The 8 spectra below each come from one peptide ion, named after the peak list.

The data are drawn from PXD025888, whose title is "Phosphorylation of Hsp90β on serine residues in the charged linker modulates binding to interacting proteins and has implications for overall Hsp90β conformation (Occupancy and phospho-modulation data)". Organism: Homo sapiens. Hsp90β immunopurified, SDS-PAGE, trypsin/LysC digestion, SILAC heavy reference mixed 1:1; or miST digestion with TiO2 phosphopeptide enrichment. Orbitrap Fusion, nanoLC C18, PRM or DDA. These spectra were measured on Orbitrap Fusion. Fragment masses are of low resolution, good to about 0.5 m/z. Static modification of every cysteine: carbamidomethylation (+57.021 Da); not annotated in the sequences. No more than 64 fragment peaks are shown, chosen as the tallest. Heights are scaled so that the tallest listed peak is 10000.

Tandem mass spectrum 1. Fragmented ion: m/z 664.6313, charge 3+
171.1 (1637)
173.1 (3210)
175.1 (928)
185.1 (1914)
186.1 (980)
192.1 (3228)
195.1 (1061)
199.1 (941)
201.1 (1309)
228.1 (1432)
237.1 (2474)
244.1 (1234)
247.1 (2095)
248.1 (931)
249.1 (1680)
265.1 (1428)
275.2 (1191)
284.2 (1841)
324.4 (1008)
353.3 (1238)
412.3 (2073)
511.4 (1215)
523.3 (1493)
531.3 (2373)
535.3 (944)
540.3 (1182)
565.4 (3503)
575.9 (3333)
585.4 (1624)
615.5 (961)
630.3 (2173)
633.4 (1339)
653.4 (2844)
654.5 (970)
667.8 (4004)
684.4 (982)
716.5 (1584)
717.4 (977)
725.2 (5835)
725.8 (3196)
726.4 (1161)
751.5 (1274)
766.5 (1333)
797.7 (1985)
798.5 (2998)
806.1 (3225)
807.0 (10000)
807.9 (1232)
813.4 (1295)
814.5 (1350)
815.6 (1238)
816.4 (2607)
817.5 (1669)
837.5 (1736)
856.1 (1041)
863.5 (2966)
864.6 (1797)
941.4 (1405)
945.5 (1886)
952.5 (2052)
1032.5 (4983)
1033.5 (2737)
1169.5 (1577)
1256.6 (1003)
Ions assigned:
  185.1 y1 +R(+10.01)
  284.2 y2 +V
  531.3 y4 +SC
  630.3 y5 +V
  816.4 y6 +W
  945.5 y7 +E
  1032.5 y8 +S
  1169.5 y9 +H
  585.4 y9++
  1256.6 y10 +S
  265.1 b2 +YT
  684.4 y11-H2O++
  247.1 b2-H2O
  237.1 a2
  817.5 y6 iso1
  1033.5 y8 iso1
Rank 1: YTVQDESHSEWVSCVR(+10.01), near certain
Modified residues: a heavy SILAC label on R16
Precursor mass error: +0.1 ppm
Stretches of unproven order: Y1-T2, V3-E6, S13-C14

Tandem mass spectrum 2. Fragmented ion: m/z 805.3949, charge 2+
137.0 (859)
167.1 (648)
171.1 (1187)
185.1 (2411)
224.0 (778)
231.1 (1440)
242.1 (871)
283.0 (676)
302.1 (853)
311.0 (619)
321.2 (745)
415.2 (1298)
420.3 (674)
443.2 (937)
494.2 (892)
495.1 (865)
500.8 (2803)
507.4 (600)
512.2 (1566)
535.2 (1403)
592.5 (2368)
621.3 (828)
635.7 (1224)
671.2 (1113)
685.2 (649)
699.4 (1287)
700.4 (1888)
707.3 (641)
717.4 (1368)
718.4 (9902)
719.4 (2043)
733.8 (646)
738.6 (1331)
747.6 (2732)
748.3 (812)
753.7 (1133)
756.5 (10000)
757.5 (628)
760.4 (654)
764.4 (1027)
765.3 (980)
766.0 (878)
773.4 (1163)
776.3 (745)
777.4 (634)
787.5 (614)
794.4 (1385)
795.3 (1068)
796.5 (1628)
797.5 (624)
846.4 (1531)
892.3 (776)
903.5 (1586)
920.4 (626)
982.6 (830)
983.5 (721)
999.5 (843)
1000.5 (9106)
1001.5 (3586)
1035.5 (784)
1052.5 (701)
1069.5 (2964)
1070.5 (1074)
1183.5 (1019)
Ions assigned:
  185.1 y1 +R(+10.01)
  321.2 y2 +K(+8.01)
  420.3 y3 +V
  507.4 y4 +S
  621.3 y5 +N
  718.4 y6 +P
  846.4 y7 +Q
  903.5 y8 +G
  1000.5 y9 +P
  500.8 y9++
  171.1 b2 +LG
  242.1 b3 +A
  443.2 b5 +SN
  707.3 b7 +S(+79.97)P
  764.4 b8 +G
  892.3 b9 +Q
  167.1 y1-H2O
  700.4 y6-H2O
  1069.5 y10-H3PO4
  535.2 y10-H3PO4++
  592.5 y11-H3PO4++
  224.0 b3-H2O
  311.0 b4-H2O
  512.2 b6-H3PO4
  794.4 b9-H3PO4
  756.5 parent-H3PO4++
  796.5 parent-H2O++
  719.4 y6 iso1
  1001.5 y9 iso1
  1070.5 y10-H3PO4 iso1
Rank 1: LGASNS(+79.97)PGQPNSVK(+8.01)R(+10.01), near certain
Modified residues: phosphorylation on S6, a heavy SILAC label on K14 and a heavy SILAC label on R15
Precursor mass error: +0.8 ppm
Stretches of unproven order: L1-G2, S4-N5

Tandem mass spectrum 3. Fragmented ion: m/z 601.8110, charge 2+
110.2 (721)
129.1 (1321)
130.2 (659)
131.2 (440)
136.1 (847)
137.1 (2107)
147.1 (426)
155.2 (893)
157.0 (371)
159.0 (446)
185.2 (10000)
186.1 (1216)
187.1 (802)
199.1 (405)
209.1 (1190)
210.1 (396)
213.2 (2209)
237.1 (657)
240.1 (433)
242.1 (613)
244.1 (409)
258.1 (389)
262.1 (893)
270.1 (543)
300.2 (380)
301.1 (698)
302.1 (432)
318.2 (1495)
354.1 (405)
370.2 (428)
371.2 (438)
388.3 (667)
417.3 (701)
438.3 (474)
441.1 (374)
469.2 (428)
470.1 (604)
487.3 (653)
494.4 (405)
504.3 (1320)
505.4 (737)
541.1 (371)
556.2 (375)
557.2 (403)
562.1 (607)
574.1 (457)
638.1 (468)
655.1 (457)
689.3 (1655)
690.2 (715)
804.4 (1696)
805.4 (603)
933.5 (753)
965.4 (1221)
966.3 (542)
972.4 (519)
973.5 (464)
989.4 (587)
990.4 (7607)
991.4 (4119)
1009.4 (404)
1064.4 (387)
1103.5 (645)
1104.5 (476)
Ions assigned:
  155.2 y1 +K(+8.01)
  318.2 y2 +Y
  417.3 y3 +V
  504.3 y4 +S
  689.3 y6 +GQ
  804.4 y7 +D
  933.5 y8 +E
  990.4 y9 +G
  1103.5 y10 +I
  213.2 b2 +VI
  270.1 b3 +G
  137.1 y1-H2O
  300.2 y2-H2O
  301.1 y2-NH3
  487.3 y4-NH3
  972.4 y9-H2O
  185.2 a2
  371.2 a4
  136.1 immonium Y
  690.2 y6 iso1
  805.4 y7 iso1
  991.4 y9 iso1
  1104.5 y10 iso1
Rank 1: VIGEDGQSVYK(+8.01), near certain
Modified residues: a heavy SILAC label on K11
Precursor mass error: +0.4 ppm
Stretches of unproven order: G6-Q7

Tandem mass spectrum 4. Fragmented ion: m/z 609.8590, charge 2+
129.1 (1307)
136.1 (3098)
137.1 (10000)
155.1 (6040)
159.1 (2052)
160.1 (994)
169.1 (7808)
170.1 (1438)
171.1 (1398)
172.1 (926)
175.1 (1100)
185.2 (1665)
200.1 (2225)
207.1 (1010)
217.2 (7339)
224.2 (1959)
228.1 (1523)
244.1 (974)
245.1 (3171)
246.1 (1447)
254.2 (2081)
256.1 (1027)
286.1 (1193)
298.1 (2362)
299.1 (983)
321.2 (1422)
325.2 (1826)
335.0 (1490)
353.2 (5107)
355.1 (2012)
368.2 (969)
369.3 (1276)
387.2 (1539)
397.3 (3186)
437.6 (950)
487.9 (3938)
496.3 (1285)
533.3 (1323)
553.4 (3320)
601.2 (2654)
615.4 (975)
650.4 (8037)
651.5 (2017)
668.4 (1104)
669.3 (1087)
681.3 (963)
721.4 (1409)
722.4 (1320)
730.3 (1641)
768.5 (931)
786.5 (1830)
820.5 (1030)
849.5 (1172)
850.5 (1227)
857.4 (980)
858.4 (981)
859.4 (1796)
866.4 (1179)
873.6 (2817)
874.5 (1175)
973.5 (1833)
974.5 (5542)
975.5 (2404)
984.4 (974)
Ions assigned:
  155.1 y1 +K(+8.01)
  254.2 y2 +V
  353.2 y3 +V
  553.4 y5 +AE
  650.4 y6 +P
  786.5 y7 +K(+8.01)
  873.6 y8 +S
  974.5 y9 +T
  487.9 y9++
  245.1 b2 +LM
  866.4 b8
  137.1 y1-H2O
  768.5 y7-H2O
  849.5 b8-NH3
  217.2 a2
  651.5 y6 iso1
  874.5 y8 iso1
  975.5 y9 iso1
Rank 1: LMTSK(+8.01)PAEVVK(+8.01), near certain
Modified residues: a heavy SILAC label on K5 and a heavy SILAC label on K11
Precursor mass error: +0.8 ppm
Stretches of unproven order: L1-M2, A7-E8

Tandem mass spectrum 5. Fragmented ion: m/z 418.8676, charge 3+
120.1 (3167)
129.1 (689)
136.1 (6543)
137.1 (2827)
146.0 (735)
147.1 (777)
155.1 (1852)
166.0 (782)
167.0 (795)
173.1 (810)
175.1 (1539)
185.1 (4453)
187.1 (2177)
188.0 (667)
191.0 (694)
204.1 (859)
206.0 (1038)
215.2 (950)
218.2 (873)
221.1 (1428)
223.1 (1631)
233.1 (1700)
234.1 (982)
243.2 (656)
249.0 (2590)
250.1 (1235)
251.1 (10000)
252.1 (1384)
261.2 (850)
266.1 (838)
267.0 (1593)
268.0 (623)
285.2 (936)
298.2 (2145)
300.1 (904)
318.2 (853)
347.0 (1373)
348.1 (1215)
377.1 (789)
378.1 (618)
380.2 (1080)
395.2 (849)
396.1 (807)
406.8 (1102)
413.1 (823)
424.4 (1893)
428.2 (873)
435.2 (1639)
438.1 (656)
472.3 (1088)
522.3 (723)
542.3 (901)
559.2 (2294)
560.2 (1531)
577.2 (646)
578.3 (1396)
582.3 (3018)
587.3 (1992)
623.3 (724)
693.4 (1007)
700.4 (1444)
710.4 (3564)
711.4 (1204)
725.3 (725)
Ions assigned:
  185.1 y1 +R(+10.01)
  298.2 y2 +L
  435.2 y3 +H
  218.2 y3++
  582.3 y4 +F
  710.4 y5 +Q
  424.4 y6++ +H
  167.0 y1-H2O
  251.1 a2
  413.1 parent-H2O+++
  120.1 immonium F
  136.1 immonium Y
  711.4 y5 iso1
Rank 1: DYEHQFHLR(+10.01), near certain
Modified residues: a heavy SILAC label on R9
Precursor mass error: -0.6 ppm
Stretches of unproven order: D1-E3

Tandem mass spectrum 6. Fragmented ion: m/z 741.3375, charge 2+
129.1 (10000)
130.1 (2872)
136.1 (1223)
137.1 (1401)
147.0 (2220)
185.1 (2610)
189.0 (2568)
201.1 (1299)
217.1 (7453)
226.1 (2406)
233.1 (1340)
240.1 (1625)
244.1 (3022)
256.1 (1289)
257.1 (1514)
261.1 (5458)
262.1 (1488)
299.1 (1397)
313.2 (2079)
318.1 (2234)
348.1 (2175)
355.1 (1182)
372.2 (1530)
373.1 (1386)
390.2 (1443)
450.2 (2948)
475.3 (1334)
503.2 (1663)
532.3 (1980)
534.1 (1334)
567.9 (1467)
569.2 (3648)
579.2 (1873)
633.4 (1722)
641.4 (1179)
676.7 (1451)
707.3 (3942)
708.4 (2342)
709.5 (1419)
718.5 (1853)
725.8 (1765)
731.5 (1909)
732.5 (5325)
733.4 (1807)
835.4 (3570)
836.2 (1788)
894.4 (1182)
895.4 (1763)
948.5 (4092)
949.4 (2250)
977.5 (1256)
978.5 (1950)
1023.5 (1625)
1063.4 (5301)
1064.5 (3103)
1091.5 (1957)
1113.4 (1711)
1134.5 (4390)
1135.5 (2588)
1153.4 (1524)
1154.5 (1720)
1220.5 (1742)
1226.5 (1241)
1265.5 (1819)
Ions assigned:
  185.1 y1 +R(+10.01)
  313.2 y2 +Q
  450.2 y3 +H
  579.2 y4 +E
  707.3 y5 +Q
  835.4 y6 +Q
  948.5 y7 +L
  1063.4 y8 +D
  532.3 y8++
  1134.5 y9 +A
  567.9 y9++
  1265.5 y10 +M
  633.4 y10++
  217.1 b2 +SE
  348.1 b3 +M
  534.1 b5 +AD
  189.0 a2
  732.5 parent-H2O++
  708.4 y5 iso1
  836.2 y6 iso1
  949.4 y7 iso1
  1064.5 y8 iso1
  1135.5 y9 iso1
Rank 1: SEMADLQQEHQR(+10.01), near certain
Modified residues: a heavy SILAC label on R12
Precursor mass error: +0.0 ppm
Stretches of unproven order: S1-E2

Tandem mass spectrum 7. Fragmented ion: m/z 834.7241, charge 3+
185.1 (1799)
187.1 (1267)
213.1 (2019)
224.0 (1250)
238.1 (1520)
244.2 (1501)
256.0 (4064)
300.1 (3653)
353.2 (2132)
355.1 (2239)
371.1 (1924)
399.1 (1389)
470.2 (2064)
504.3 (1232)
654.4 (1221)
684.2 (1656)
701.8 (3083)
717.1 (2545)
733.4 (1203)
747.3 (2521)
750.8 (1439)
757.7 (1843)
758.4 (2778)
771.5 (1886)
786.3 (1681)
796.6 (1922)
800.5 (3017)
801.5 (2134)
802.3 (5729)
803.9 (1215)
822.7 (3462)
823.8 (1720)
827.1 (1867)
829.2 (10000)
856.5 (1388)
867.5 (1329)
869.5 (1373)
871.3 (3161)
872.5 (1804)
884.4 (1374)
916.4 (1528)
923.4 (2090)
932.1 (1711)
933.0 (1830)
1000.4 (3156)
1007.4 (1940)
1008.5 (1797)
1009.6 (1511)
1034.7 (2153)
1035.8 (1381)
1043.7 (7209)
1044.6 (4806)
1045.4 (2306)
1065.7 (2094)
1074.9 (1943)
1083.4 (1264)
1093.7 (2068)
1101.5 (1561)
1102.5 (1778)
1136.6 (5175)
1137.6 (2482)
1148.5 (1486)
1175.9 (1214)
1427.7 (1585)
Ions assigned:
  256.0 y2 +TK(+8.01)
  355.1 y3 +V
  470.2 y4 +D
  800.5 y7 +SNE
  871.3 y8 +A
  1007.4 y9 +K(+8.01)
  701.8 y12++ +HEE
  867.5 y15++ +DTD
  932.1 y16++ +E
  1000.4 y17++ +K(+8.01)
  1043.7 y18++ +S
  884.4 b8
  684.2 b12++
  1074.9 b19++
  238.1 y2-H2O
  213.1 b2-H2O
  399.1 b4-H2O
  1083.4 b10-NH3
  300.1 y5++ or b3-H2O
  504.3 b5 or y9++
  1136.6 y10 or y20++
  872.5 y8 iso1
Rank 1: ETSVSK(+8.01)EDTDHEEK(+8.01)ASNEDVTK(+8.01), near certain
Modified residues: a heavy SILAC label on K6, a heavy SILAC label on K14 and a heavy SILAC label on K22
Precursor mass error: +1.5 ppm
Stretches of unproven order: E1-V4, T9-D10, H11-E12, S16-E18, T21-K22

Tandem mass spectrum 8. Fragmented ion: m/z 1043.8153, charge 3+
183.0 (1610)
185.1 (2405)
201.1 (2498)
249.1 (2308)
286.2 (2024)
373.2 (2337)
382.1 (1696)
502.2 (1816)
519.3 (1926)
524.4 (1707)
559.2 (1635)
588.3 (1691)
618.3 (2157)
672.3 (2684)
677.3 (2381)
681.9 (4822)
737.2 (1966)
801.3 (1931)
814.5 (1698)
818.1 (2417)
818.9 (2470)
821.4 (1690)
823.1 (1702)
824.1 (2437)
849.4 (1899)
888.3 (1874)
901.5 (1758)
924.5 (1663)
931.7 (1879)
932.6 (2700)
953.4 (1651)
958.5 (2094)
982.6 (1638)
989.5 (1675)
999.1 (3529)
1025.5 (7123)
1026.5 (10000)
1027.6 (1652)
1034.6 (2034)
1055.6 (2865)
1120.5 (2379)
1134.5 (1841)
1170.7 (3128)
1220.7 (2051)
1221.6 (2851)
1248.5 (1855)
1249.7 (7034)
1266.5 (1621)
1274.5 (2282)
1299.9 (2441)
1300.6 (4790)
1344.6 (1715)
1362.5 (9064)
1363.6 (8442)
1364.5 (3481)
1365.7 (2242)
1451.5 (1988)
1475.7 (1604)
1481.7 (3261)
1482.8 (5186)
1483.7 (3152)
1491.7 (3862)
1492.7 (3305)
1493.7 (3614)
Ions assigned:
  185.1 y1 +R(+10.01)
  502.2 y4 +SET
  559.2 y5 +G
  672.3 y6 +L
  801.3 y7 +E
  888.3 y8 +S
  999.1 y18++
  1120.5 y20++ +EI
  1170.7 y21++ +T
  814.5 y22+++ +T
  1249.7 y23++ +G
  1451.5 y27++
  818.1 b16++
  382.1 b4-H2O
  201.1 a2
  286.2 y2 or b3
  1055.6 y19++ or b20-H2O++
Rank 1: EVGNMTGTTEINSDQGLEK(+8.01)DNSELGSETR(+10.01), near certain
Modified residues: a heavy SILAC label on K19 and a heavy SILAC label on R29
Precursor mass error: +2.2 ppm
Stretches of unproven order: E1-V2, G3-T6, E10-I11, N12-G16, L17-N21, S26-T28